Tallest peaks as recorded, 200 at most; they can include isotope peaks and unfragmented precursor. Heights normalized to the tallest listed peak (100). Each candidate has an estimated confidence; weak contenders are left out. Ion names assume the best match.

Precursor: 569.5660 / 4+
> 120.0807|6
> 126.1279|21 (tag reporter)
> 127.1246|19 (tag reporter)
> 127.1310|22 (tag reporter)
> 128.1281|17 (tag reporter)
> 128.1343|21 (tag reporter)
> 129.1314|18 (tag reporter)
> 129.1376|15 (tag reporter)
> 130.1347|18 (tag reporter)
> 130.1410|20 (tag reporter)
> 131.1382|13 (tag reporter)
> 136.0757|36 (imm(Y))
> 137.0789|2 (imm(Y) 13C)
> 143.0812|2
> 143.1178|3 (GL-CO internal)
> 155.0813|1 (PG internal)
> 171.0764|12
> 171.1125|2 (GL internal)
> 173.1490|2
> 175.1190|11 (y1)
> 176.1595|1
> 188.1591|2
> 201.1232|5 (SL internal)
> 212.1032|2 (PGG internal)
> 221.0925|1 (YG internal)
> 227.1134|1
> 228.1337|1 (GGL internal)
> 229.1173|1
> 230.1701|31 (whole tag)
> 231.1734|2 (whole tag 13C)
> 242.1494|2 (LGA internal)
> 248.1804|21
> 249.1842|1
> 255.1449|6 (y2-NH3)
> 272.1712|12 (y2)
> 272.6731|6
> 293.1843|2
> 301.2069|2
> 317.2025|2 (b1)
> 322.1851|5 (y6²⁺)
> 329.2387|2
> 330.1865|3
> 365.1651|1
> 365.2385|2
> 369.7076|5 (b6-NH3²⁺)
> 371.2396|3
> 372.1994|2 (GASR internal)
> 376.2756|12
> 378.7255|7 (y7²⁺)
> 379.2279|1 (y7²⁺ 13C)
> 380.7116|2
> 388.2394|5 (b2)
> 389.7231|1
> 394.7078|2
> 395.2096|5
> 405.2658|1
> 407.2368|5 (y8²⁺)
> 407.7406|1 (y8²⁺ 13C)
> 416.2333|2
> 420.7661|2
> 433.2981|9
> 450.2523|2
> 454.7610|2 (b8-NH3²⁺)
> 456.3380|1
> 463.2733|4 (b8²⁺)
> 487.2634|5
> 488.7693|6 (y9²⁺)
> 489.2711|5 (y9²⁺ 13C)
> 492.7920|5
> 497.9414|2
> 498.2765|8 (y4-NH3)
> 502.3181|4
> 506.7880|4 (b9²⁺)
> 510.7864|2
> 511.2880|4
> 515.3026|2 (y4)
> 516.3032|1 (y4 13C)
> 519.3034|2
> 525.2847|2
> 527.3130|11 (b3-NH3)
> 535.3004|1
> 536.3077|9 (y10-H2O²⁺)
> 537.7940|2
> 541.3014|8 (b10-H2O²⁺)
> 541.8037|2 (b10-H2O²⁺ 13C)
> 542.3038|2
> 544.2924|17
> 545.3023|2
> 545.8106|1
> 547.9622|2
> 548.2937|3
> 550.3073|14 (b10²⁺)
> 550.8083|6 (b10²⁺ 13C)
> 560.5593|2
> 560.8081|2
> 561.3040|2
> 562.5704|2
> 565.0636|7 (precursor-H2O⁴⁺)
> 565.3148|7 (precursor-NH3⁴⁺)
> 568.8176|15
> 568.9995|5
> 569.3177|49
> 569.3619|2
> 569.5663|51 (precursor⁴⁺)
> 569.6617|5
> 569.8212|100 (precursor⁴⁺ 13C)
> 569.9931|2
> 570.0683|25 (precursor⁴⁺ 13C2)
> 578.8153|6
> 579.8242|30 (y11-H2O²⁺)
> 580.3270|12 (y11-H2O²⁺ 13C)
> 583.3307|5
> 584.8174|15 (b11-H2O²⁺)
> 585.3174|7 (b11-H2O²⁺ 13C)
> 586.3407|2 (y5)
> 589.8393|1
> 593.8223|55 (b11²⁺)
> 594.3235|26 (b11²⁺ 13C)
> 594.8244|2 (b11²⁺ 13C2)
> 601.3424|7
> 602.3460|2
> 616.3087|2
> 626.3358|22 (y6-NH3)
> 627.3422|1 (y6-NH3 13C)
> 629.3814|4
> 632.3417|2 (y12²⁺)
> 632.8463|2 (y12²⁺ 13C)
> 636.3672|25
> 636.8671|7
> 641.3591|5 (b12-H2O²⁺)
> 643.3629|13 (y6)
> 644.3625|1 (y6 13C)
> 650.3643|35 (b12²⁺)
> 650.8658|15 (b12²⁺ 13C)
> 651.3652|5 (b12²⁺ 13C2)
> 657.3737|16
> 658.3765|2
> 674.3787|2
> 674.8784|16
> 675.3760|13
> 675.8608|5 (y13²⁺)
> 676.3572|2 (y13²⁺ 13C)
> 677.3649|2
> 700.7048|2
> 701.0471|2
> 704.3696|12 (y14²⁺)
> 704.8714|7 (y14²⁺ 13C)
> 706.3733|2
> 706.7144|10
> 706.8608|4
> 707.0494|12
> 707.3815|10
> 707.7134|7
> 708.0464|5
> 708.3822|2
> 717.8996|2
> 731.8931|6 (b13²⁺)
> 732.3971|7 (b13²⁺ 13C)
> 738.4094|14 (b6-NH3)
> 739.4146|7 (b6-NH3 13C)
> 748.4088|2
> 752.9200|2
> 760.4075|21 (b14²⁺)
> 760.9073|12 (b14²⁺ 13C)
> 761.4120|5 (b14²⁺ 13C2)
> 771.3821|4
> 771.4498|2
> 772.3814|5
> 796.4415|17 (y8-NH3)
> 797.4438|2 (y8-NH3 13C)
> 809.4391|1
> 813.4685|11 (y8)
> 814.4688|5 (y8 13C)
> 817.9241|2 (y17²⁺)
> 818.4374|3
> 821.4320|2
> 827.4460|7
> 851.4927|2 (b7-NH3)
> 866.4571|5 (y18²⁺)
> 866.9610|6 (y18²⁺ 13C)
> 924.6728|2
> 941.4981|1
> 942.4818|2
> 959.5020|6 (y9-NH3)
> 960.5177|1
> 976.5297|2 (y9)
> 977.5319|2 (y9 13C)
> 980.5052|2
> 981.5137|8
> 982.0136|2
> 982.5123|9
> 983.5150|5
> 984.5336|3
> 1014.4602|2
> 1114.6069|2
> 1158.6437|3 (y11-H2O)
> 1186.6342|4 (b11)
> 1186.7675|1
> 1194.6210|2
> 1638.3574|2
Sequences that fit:
  [+229.1629]-SARPGGLGSSSLYGLGASRPR [confident]
Modifications: a TMT 6/10/11-plex tag on the N-terminus; Molecular formula: C94[13C]4H164N31[15N]O30; Monoisotopic mass: 2274.2396 Da; Error: -2.1 ppm; Intensity explained: 67%; Bond coverage: 17 of 20; Taxon: Homo sapiens; Measured neutral mass: 2274.235 Da; Termini: one end was not made by the enzyme

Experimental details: The origin of the sample is Homo sapiens. Conditions of this sample: material: lung tissue; clinical group: never-smoker lung adenocarcinoma without EGFR or ALK alteration; extract: tryptic peptides, high-pH reversed-phase fraction, global proteome; fraction: 10. For digestion, trypsin was used. The measurements used Q Exactive as the mass spectrometer and HCD for fragmentation.